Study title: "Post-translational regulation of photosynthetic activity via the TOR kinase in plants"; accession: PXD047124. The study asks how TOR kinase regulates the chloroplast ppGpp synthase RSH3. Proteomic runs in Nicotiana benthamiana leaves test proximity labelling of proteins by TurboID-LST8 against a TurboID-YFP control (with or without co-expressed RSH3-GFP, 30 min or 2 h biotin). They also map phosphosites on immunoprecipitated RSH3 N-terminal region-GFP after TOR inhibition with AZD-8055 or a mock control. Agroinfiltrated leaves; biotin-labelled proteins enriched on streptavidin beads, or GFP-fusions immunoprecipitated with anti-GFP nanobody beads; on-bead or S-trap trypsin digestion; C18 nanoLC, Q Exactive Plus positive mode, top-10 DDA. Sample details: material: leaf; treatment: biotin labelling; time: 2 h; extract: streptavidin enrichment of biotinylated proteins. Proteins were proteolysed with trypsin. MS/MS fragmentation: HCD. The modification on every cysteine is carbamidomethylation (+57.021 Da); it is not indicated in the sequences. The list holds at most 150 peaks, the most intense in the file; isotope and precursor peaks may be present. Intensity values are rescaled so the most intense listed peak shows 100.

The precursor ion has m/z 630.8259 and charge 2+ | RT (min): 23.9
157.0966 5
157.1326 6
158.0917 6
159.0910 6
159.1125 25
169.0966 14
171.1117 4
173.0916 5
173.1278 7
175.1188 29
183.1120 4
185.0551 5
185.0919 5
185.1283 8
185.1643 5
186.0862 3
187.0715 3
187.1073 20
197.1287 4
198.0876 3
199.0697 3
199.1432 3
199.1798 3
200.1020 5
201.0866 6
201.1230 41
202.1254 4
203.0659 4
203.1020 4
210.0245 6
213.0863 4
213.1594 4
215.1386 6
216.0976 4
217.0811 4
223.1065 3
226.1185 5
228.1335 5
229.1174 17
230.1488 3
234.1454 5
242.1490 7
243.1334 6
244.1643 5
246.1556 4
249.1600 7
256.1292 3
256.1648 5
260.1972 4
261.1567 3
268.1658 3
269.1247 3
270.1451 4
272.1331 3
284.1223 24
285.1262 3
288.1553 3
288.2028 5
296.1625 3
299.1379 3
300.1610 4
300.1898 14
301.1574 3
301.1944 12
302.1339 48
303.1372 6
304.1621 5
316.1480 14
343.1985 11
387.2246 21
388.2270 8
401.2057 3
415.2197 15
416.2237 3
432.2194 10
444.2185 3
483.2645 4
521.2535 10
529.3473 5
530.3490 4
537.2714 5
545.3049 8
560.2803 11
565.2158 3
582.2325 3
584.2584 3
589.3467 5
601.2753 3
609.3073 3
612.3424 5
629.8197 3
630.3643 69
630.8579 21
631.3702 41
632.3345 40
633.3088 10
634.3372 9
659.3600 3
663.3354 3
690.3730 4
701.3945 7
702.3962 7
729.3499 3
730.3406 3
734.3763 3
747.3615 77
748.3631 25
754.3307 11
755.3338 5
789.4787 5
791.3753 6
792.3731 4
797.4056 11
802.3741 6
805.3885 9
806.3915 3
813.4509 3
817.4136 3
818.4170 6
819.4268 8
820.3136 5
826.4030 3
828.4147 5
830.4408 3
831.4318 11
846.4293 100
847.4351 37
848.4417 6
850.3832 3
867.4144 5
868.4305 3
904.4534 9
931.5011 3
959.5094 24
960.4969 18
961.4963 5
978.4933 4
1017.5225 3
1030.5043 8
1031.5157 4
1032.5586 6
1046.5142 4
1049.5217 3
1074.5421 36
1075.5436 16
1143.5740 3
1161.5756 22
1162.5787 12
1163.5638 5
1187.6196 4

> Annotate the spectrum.
846.4293 is y7; 747.3615 is y6; 302.1339 is b3; 201.1230 is internal-SI; 847.4351 is y7 13C; 1074.5421 is y9; 175.1188 is y1; 159.1125 is a2; 748.3631 is y6 13C; 284.1223 is b3-H2O; 959.5094 is y8; 1161.5756 is y10; 387.2246 is a4; 187.1073 is b2; 229.1174 is internal-DI; 1075.5436 is y9 13C; 415.2197 is b4; 316.1480 is internal-SDI; 169.0966 is b2-H2O; 1162.5787 is y10 13C; 432.2194 is y3; 388.2270 is a4 13C; 545.3049 is y4; 242.1490 is internal-IQ; 173.1278 is internal-SI-CO; 848.4417 is y7 13C2; 303.1372 is b3 13C; 158.0917 is y1-NH3; 304.1621 is y2; 185.1643 is internal-IV-CO; 185.0551 is internal-SD-H2O; 828.4147 is y7-H2O; 203.0659 is internal-SD; 202.1254 is internal-SI 13C; 213.1594 is internal-IV; 183.1120 is internal-SI-H2O; 416.2237 is b4 13C; 729.3499 is y6-H2O; 285.1262 is b3-H2O 13C; 730.3406 is y6-NH3

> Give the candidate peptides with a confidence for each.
{"VSDIVDSIQER": "99%"}

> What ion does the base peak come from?
m/z 846.4293 = y7; the last 7 residues (VDSIQER), charge 1+.

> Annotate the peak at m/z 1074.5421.
For m/z 1074.5421, the assignment is y9: the last 9 residues (DIVDSIQER), charge 1+.